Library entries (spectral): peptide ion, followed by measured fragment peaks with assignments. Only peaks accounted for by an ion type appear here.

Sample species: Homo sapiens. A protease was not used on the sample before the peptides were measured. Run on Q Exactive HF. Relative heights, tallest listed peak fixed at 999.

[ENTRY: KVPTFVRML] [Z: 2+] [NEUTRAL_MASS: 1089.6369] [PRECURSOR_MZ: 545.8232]
#m/z (Th),Intensity,ion
84.082,534,imm K-NH3
86.097,385,imm L/I
120.082,131,imm F
132.103,93,y1
211.145,56,b2-NH3
228.172,56,b2
419.245,34,y3
518.310,44,y4
665.383,199,y5
766.430,203,y6
845.473,44,y7-H2O
863.485,999,y7
962.558,52,y8
END
Confidence: firm, 99%

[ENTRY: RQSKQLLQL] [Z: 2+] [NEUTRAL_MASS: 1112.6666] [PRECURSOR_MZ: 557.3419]
#m/z (Th),Intensity,ion
84.045,173,imm Q-NH3
84.081,402,imm K-NH3
86.097,999,imm L/I
101.072,155,imm Q
132.102,65,y1
242.150,350,y2-H2O
243.134,229,y2-NH3
260.161,79,y2
285.168,34,b2
355.235,69,y3-H2O
371.223,50,b6 2+
372.199,56,b3
500.293,112,b4
628.354,147,b5
713.442,188,a6
741.437,193,b6
END
Confidence: firm, 99%